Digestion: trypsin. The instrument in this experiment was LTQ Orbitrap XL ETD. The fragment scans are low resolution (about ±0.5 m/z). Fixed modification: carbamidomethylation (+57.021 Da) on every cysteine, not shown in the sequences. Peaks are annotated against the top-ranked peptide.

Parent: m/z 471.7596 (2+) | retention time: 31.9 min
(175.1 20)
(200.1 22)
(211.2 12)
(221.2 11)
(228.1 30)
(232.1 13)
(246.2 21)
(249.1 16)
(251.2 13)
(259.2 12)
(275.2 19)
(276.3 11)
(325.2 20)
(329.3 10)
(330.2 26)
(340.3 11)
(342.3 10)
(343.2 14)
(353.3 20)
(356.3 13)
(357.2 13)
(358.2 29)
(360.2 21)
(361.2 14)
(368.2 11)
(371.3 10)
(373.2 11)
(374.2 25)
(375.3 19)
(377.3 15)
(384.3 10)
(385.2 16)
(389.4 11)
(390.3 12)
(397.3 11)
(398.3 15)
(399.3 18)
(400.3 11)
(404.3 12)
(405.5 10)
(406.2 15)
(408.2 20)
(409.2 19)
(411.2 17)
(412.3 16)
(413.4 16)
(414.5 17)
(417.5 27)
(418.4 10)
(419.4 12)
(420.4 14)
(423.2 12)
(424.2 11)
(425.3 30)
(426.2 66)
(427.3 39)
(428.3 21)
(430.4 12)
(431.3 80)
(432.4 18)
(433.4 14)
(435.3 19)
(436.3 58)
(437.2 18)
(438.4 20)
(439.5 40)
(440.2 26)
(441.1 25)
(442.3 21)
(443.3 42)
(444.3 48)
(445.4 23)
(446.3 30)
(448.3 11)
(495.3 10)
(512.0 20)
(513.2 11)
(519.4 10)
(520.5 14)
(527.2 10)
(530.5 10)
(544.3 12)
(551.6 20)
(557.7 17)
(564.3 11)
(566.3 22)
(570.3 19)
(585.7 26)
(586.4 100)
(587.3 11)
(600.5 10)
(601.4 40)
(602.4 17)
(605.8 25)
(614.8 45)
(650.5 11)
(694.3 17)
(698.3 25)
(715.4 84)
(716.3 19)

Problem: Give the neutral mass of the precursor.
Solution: 941.505 Da, which is the difference m/z − 1.00728 multiplied by 2.

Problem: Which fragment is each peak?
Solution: 175.1 -> y1 +R, 232.1 -> y2 +G, 360.2 -> y3 +Q, 431.3 -> y4 +A, 544.3 -> y5 +L, 601.4 -> y6 +G, 715.4 -> y7 +N, 228.1 -> b2 +NL, 342.3 -> b3 +N, 399.3 -> b4 +G, 211.2 -> b2-NH3, 325.2 -> b3-NH3, 200.1 -> a2, 432.4 -> y4 M+1, 602.4 -> y6 M+1, 716.3 -> y7 M+1

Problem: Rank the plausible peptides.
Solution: NLNGLAQGR
Confidence in the match: 0.99
Other contenders: none close

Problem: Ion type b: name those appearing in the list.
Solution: b2, b3 and b4.

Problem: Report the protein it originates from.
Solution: Uncharacterized protein (TCDM_05681, V5BMT1), residues 75 to 83.

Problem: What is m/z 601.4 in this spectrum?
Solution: Assignment for m/z 601.4: y6, i.e. the last 6 residues (GLAQGR), charge 1+.

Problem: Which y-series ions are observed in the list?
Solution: y1, y2, y3, y4, y5, y6 and y7.